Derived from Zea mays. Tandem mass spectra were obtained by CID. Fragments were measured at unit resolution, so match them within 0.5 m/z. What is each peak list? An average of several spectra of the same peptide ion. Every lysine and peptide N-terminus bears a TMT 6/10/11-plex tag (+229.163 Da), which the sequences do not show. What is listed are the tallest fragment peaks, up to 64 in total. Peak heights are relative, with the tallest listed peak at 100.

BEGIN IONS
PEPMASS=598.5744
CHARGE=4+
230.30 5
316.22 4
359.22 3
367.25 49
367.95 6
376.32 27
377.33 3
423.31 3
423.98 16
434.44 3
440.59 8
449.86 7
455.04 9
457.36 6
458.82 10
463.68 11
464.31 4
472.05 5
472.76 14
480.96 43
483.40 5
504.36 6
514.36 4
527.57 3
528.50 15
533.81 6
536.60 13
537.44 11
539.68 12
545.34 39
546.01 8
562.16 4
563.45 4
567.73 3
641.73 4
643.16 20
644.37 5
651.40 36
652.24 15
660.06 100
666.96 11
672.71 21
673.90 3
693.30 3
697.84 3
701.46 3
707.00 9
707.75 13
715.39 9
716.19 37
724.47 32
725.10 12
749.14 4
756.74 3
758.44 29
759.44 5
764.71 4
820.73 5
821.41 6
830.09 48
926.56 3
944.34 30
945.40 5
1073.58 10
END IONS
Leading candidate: LNADDWENDENLKK (confidence 0.99)
Mods: only the fixed ones; Matched intensity: 62%
Ions assigned: 367.25 (y2++), 376.32 (y1+), 377.33 (y1+ isotope), 423.98 (y3++), 457.36 (b2+), 472.76 (b6++), 480.96 (y4++), 528.50 (b3+ or b7-H2O++), 545.34 (y9+++ or y5++), 643.16 (b9-H2O++ or b4+), 660.06 (y7++), 716.19 (b10++), 724.47 (y8++), 758.44 (b5+), 759.44 (b5+ isotope), 830.09 (b12++), 926.56 (b6-H2O+), 944.34 (b6+), 945.40 (b6+ isotope), 1073.58 (b7+)